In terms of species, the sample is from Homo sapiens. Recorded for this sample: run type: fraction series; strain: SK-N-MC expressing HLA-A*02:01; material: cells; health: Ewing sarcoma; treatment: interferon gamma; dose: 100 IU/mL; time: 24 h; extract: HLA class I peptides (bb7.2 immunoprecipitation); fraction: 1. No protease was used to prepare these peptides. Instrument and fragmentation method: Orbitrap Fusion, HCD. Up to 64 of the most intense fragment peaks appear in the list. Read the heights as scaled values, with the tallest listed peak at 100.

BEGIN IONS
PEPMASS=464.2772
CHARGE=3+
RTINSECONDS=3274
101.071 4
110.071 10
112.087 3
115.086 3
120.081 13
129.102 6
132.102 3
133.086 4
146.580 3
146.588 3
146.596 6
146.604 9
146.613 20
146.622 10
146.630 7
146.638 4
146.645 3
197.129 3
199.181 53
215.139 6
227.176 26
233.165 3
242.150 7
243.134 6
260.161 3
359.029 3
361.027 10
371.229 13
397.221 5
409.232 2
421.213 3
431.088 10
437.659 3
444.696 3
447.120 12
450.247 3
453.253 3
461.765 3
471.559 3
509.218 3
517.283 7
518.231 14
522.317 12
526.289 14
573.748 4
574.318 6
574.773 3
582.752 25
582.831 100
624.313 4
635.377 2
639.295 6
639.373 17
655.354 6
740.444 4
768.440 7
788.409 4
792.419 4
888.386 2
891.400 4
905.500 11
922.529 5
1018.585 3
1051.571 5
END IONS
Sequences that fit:
1. LLLEQQRIHQL [confident, 99%]
Mods: none | Chemical formula: C62H107N19O17 | Error: +0.4 ppm | Bond coverage: 7 of 10 | Source protein: Histone deacetylase 4 (HDAC4, P56524) | Location: 595-605 | Species: Homo sapiens | Neutral mass: 1389.810 Da | Stretches of unproven order: Q5-I8
Labelled peaks:
  132.102 y1
  260.161 y2
  397.221 y3
  922.529 y7
  461.765 y7^2
  1051.571 y8
  526.289 y8^2
  582.831 y9^2
  639.373 y10^2
  227.176 b2
  242.150 y2-H2O
  243.134 y2-NH3
  905.500 y7-NH3
  453.253 y7-NH3^2
  517.283 y8-H2O^2
  574.318 y9-NH3^2
  199.181 a2
  101.071 imm(Q)
  110.071 imm(H)
  112.087 imm(R-NH3)